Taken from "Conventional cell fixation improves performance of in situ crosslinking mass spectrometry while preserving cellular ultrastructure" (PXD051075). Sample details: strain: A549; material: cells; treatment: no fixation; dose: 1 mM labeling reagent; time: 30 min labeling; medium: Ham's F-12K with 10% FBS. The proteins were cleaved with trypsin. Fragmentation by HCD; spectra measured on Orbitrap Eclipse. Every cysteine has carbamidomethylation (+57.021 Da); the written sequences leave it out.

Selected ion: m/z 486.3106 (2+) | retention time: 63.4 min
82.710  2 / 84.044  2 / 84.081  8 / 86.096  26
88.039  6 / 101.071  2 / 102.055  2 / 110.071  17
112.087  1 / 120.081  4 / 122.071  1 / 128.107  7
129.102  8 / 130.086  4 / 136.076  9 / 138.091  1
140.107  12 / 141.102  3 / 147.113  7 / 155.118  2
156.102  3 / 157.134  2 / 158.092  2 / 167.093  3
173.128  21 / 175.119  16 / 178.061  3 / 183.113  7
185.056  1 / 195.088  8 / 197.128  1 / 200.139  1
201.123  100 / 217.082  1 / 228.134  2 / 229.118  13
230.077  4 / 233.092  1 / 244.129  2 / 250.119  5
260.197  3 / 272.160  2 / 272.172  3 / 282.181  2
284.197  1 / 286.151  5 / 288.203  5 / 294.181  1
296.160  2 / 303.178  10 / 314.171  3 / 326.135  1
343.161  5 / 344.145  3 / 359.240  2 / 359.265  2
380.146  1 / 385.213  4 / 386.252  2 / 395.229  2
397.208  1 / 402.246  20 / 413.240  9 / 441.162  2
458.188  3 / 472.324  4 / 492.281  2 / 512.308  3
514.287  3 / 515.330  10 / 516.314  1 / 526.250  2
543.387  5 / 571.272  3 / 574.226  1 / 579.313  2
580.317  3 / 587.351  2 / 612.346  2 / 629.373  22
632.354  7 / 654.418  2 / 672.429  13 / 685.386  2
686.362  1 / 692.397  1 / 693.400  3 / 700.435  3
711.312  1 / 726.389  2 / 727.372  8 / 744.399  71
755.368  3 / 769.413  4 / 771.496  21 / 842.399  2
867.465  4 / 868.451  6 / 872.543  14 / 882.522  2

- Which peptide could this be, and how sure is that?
  VTVEK[Propionyl]VIK (0.90)

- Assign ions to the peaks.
  imm(E-H2O) (84.044); imm(K-NH3) (84.081); imm(L/I) (86.096); imm(E) (102.055); y1-H2O (129.102); y1-NH3 (130.086); y1 (147.113); a2 (173.128); b2-H2O (183.113); b2 (201.123); y2 (260.197); b3-H2O (282.181); y3 (359.265); y6 2+ (386.252); internal VEK[Propionyl]-H2O (395.229); internal VEK[Propionyl] (413.240); internal VEK[Propionyl]V (512.308); internal TVEK[Propionyl] (514.287); y4 (543.387); y5-H2O (654.418); y5 (672.429); y6 (771.496); y7 (872.543)

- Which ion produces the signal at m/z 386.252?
  Ion: y6 2+. m/z: 386.252. Corresponds to the last 6 residues (VEKVIK), charge 2+.